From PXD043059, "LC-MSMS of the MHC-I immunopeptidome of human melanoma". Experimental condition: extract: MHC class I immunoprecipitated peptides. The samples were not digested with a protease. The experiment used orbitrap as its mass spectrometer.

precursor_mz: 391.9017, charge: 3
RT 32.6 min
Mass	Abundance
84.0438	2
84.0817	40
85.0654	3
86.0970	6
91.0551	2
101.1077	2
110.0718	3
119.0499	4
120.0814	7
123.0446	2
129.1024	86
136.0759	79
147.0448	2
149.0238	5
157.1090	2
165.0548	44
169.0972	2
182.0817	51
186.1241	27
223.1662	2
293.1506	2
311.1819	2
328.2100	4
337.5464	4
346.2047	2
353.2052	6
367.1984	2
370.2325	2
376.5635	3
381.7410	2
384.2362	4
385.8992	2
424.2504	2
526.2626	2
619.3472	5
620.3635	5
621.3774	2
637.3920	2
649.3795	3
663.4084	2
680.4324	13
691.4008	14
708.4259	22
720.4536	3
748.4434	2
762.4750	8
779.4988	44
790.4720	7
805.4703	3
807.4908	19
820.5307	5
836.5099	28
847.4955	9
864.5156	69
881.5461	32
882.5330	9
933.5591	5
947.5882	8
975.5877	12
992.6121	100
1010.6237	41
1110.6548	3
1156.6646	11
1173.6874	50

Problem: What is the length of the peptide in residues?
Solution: Number of residues: 11.

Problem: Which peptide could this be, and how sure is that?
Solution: RGRPLGAVGKY
Conf.: very strong, 99%

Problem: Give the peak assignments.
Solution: 84.0817 imm K-NH3, 86.0970 imm L/I, 101.1077 imm K, 136.0759 imm Y, 182.0817 y1+, 186.1241 int GK, 293.1506 y2-NH3+, 311.1819 int GRP, 346.2047 b7-NH3++, 353.2052 b3-NH3+, 367.1984 y3+, 370.2325 b3+, 385.8992 p-H2O+++, 424.2504 b9-NH3++, 620.3635 b6-NH3+, 637.3920 b6+, 680.4324 a7+, 691.4008 b7-NH3+, 708.4259 b7+, 779.4988 a8+, 790.4720 b8-NH3+, 807.4908 b8+, 847.4955 b9-NH3+, 864.5156 b9+, 975.5877 b10-NH3+, 992.6121 b10+, 1173.6874 p+

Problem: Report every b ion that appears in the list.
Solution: b3, b6, b7, b8, b9 and b10.

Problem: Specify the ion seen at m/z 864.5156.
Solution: m/z 864.5156 is due to b9+, that is, the first 9 residues (RGRPLGAVG), charge 1+.

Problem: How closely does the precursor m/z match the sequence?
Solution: The error is +4.6 ppm, given a calculated m/z of 391.8999.

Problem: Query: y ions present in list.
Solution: y1 and y3.